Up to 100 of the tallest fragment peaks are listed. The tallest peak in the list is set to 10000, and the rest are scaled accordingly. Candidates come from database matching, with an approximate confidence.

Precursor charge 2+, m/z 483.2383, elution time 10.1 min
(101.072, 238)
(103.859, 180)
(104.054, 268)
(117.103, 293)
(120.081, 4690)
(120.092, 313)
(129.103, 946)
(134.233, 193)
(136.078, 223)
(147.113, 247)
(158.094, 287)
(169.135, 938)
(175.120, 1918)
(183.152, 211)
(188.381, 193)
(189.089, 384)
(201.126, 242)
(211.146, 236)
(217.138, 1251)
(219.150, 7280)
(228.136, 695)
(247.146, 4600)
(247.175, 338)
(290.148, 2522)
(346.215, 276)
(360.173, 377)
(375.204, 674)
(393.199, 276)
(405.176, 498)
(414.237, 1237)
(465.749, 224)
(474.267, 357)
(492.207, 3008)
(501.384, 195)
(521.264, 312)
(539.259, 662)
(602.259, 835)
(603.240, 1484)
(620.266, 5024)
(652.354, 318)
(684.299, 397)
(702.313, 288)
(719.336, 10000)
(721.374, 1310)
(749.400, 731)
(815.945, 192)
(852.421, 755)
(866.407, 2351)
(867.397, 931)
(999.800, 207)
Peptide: VFVQSDDR
Reliability: 90%
Modifications: none; Molecular formula: C41H64N12O15; Error: +0.7 ppm; Intensity explained: 77%; Bonds covered: 7 of 7; Source protein: Type I-C CRISPR-associated protein Cas7/Csd2 (cas7c, A0A4P6HPD2); Location: 62-69; Precursor neutral mass: 964.462 Da
Labelled peaks: y6 (719.336), a2 (219.150), y5 (620.266), F immonium (120.081), b2 (247.146), y4 (492.207), y2 (290.148), y7 (866.407), y1 (175.120), y5-NH3 (603.240), y5-H2O (602.259), int(VQ) (228.136), int(FVQ) (375.204), y3 (405.176), y6(2+) (360.173), b4 (474.267), y6-NH3 (702.313), y1-NH3 (158.094), b3 (346.215), Q immonium (101.072)

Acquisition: Proteins were cut into peptides with trypsin. These are HCD spectra acquired on Orbitrap Exploris 480.